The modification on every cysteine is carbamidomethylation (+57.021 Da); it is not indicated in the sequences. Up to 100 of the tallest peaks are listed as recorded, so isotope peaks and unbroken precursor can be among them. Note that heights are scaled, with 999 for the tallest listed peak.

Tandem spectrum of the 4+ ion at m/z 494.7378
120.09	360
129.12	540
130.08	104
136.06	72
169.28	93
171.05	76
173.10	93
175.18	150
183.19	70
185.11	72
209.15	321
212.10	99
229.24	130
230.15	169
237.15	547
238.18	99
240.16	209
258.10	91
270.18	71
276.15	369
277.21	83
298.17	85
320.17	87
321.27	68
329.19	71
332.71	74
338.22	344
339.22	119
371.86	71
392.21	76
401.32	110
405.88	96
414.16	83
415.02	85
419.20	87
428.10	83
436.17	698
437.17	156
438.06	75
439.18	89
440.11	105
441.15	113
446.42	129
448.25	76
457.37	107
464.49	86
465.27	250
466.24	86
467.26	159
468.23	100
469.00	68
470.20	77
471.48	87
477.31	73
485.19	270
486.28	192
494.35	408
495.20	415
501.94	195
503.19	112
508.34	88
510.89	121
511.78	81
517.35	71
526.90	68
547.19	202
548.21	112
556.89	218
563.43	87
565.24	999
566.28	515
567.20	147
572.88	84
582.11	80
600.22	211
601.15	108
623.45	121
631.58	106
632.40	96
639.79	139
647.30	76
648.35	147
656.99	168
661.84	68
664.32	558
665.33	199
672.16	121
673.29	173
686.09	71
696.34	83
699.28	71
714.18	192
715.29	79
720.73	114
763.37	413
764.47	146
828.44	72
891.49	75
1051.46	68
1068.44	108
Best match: HVTFDNNQEKVVECTR
Assignment confidence: 0.99
Mods: only the fixed ones
Elemental formula: C82H130N26O29S
Monoisotopic mass: 1974.9218 Da
Explained intensity: 45%
Residues whose order the peaks leave open: H1-V2
Identified fragments: Imm-F at 120.09; y1 at 175.18; a2 at 209.15; b2 at 237.15; y2-H2O at 258.10; y2 at 276.15; b3-H2O at 320.17; y5 2+ at 332.71; b3 at 338.22; y3-NH3 at 419.20; y3 at 436.17; y3 isotope at 437.17; y7 2+ at 446.42; b4-H2O at 467.26; b4 at 485.19; y8 2+ at 510.89; y4-H2O or y13 3+ at 547.19; y4 at 565.24; b5 at 600.22; b5 isotope at 601.15; y5-NH3 at 647.30; b11 2+ at 656.99; y5 at 664.32; y5 isotope at 665.33; b6-H2O at 696.34; y6 at 763.37; y6 isotope at 764.47; b7 at 828.44; y7 at 891.49

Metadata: Origin (species): Plasmodium berghei anka. Conditions of this sample: strain: ANKA. Low-resolution MS/MS; allow 0.5 m/z on fragment masses.